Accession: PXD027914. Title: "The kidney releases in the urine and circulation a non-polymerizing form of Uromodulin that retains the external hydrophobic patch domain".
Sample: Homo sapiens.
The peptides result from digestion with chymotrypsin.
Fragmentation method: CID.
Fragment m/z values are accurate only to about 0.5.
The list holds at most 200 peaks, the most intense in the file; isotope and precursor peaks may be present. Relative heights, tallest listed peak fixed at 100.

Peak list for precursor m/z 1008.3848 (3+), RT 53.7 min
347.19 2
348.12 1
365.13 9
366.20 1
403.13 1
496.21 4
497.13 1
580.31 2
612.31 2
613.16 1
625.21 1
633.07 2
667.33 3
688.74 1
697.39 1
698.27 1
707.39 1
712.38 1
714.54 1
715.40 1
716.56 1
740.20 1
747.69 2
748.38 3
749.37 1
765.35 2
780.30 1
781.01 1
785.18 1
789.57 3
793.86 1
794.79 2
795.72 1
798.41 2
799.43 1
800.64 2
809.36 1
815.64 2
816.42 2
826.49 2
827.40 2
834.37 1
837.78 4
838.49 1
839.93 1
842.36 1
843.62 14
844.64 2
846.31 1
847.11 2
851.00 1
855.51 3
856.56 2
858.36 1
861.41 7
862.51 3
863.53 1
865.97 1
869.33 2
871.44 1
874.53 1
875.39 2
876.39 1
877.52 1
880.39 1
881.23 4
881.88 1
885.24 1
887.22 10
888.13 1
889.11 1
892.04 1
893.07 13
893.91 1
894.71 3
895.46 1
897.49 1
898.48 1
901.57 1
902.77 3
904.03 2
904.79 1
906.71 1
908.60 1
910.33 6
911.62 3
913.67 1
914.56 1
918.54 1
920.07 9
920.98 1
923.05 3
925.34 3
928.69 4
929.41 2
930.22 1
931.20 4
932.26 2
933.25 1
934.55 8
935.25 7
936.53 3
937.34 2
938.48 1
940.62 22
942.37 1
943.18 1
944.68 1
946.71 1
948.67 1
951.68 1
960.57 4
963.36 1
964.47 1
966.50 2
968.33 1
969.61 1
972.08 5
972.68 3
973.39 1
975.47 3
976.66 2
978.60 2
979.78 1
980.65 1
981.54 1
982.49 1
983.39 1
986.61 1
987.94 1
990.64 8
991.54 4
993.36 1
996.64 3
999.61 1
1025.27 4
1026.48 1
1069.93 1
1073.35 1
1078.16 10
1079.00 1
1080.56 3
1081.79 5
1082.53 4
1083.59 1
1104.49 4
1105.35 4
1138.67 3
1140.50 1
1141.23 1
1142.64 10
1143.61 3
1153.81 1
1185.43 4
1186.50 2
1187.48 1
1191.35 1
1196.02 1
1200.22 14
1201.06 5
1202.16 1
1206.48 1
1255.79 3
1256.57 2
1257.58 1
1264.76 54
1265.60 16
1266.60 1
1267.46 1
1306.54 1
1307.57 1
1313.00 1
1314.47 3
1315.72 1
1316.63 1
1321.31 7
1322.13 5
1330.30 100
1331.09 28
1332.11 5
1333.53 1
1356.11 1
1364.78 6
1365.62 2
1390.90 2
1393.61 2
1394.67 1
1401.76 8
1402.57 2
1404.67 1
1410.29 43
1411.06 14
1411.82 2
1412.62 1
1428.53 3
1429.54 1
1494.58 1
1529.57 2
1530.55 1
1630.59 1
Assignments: 365.13 y2 +C[+57.0215]W; 496.21 y3 +M; 1185.43 y8; 1314.47 y9 +E; 1428.53 y10 +N; 960.57 y14(2+); 1138.67 y17(2+) +INE; 748.38 b6; 861.41 b7 +I; 975.47 b8 +N; 1104.49 b9 +E; 1393.61 b11 +C[+57.0215]E; 798.41 b13(2+) +TT; 855.51 b14(2+) +N; 920.07 b15(2+) +E; 1078.16 b17(2+) +C[+57.0215]R; 1142.64 b18(2+) +E; 1200.22 b19(2+) +D; 1264.76 b20(2+) +E; 843.62 b20(3+); 1330.30 b21(2+) +M; 887.22 b21(3+); 1410.29 b22(2+) +C[+57.0215]; 940.62 b22(3+); 934.55 b22-H2O(3+); 366.20 y2 13C; 497.13 y3 13C; 749.37 b6 13C; 862.51 b7 13C; 976.66 b8 13C; 1186.50 y8 13C; 1394.67 b11 13C; 1429.54 y10 13C
Plausible peptides:
- SRTC[+57.0215]QDINEC[+57.0215]ETTNEC[+57.0215]REDEMC[+57.0215]W (confidence 0.99)
Calculated monoisotopic mass: 3022.1256 Da | Precursor mass error: +2.3 ppm | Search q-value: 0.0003 | Cleavage: one end was not made by the enzyme | Residues the ladder does not order: S1-D6, C10-E11, C16-R17